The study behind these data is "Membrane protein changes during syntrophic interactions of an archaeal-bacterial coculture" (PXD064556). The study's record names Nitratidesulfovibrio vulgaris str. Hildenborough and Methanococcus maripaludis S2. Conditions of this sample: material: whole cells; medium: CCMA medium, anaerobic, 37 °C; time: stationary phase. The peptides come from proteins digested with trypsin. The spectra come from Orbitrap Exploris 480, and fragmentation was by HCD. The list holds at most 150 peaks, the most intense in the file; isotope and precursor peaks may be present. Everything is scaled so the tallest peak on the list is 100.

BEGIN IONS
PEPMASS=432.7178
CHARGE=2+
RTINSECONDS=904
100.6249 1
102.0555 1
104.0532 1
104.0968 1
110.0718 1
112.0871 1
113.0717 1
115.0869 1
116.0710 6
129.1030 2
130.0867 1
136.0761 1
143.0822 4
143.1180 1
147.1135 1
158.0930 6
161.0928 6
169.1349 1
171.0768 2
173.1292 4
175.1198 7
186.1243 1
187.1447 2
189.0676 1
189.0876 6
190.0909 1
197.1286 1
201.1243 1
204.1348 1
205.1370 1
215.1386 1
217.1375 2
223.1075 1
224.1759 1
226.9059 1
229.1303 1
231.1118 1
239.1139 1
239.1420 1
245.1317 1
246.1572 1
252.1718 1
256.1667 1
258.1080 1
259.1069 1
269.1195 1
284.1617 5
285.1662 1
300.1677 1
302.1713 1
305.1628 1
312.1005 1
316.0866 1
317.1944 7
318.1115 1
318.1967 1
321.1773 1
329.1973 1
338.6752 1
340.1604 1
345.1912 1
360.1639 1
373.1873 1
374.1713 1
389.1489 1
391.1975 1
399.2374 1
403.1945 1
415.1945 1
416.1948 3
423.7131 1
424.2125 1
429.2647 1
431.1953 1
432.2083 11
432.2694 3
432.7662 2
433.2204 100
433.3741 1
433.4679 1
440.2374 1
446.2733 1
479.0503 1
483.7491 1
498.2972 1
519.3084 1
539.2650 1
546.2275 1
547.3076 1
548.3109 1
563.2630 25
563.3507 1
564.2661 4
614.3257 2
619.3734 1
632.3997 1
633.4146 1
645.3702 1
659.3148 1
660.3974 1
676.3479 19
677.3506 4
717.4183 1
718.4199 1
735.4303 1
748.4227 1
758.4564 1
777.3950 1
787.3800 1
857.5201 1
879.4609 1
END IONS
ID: STLMDAAR
Est. probability: 85%
Next best: STIMDAAR 15%
Mass alone cannot separate the I and L versions.
PTMs: none; Calculated mass: 863.4171 Da; Error: +4.6 ppm; Share of listed intensity explained: 40%; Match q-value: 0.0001; Protein: CBS domain-containing protein (MMP1251, Q6LXU6); Location: 88-95; Species: Methanococcus maripaludis; Neutral mass: 863.421 Da; Residues the ladder does not order: M4-D5
Peak labels, assuming the first:
104.0532 → imm M
112.0871 → imm R-NH3
115.0869 → internal-AA-CO
143.0822 → internal-AA
158.0930 → y1-NH3
161.0928 → a2
171.0768 → b2-H2O
175.1198 → y1
187.1447 → internal-TL-CO
189.0876 → b2
190.0909 → b2 iso1
197.1286 → internal-TL-H2O
215.1386 → internal-TL
217.1375 → internal-LM-CO
229.1303 → y2-NH3
245.1317 → internal-LM
246.1572 → y2
258.1080 → internal-DAA
284.1617 → b3-H2O
285.1662 → b3-H2O iso1
300.1677 → y3-NH3
302.1713 → b3
317.1944 → y3
318.1115 → internal-MDA
318.1967 → y3 iso1
338.6752 → y6++
389.1489 → internal-MDAA
423.7131 → parent-H2O++
424.2125 → parent-H2O++ iso1
431.1953 → internal-LMDA
563.2630 → y5
564.2661 → y5 iso1
659.3148 → y6-NH3
676.3479 → y6
677.3506 → y6 iso1
777.3950 → y7